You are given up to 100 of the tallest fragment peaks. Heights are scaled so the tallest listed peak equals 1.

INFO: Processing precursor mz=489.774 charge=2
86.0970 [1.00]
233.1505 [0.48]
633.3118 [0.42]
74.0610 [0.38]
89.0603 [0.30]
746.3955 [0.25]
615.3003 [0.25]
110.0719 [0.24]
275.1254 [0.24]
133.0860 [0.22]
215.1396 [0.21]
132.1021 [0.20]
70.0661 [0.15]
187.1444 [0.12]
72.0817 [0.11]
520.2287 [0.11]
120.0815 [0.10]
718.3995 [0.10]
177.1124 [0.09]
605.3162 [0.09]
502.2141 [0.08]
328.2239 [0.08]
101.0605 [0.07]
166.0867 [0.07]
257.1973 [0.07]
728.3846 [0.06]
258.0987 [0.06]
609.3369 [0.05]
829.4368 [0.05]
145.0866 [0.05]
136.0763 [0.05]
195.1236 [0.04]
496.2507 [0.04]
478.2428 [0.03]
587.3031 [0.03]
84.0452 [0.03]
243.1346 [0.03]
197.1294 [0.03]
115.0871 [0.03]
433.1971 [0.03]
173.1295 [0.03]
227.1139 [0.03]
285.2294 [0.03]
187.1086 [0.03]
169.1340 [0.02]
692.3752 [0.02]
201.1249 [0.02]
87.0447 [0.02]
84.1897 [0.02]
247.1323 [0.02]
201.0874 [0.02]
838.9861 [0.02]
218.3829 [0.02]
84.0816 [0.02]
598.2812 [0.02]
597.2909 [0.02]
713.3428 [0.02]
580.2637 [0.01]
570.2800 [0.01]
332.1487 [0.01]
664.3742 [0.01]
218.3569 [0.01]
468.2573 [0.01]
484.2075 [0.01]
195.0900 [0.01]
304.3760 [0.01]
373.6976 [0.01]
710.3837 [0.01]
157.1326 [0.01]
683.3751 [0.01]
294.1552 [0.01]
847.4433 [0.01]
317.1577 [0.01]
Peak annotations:
| m/z | ion |
|---|---|
| 74.06 | T immonium |
| 86.10 | L/I immonium |
| 110.07 | H immonium |
| 132.10 | y1 |
| 173.13 | int SI-28 |
| 195.09 | int HG |
| 201.12 | int SI |
| 215.14 | y2-18 |
| 233.15 | y2 |
| 247.13 | a2 |
| 275.13 | b2 |
| 317.16 | b6^2 |
| 328.22 | y3-18 |
| 332.15 | b3 |
| 373.70 | b7^2 |
| 433.20 | b4 |
| 502.21 | b5-18 |
| 520.23 | b5 |
| 605.32 | a6 |
| 615.30 | b6-18 |
| 633.31 | b6 |
| 718.40 | a7 |
| 728.38 | b7-18 |
| 746.40 | b7 |
| 829.44 | b8-18 |
| 847.44 | b8 |
Candidate: HHGTSILTL
ID confidence: 99%
Also possible: none
Mods: none
Molecular formula: C43H71N13O13
Monoisotopic mass: 977.5294 Da
Intensity explained: 67%
Bond coverage: 7 of 8
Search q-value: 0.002
Protein: PCNA-interacting partner (PARPBP, Q9NWS1)
Position in protein: 385-393
Measured neutral mass: 977.533 Da

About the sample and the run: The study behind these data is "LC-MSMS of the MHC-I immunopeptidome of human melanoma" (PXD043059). Organism: Homo sapiens. Experimental condition: extract: MHC class I immunoprecipitated peptides. Enzyme field: none; sample not digested. Tandem mass spectra were obtained on orbitrap.